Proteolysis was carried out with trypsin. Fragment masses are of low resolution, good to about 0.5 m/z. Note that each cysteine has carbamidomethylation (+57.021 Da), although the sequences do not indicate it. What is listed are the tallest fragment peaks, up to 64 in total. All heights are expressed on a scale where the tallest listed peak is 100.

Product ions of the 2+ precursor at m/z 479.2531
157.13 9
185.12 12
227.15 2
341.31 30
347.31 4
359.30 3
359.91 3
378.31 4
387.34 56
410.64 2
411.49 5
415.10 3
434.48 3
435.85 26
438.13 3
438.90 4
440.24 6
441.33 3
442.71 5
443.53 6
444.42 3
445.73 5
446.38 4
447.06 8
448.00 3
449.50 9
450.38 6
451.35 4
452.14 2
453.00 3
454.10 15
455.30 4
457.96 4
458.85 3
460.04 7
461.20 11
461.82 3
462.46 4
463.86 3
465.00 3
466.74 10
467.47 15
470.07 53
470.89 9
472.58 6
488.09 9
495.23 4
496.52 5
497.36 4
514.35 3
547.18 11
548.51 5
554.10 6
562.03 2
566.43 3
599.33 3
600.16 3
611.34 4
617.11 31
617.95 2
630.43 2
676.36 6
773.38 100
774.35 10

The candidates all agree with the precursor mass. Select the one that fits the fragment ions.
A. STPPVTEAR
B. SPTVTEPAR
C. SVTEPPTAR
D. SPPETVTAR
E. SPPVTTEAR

Answer: D

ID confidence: confident, 99%
Fragment ions: a2 or y1-H2O = 157.13; b2 = 185.12; y3 = 347.31; y7(2+) = 387.34; y8(2+) = 435.85; y4 = 446.38; parent-H2O(2+) = 470.07; y5 = 547.18; b6 = 611.34; y6 = 676.36; y7 = 773.38; y7+i = 774.35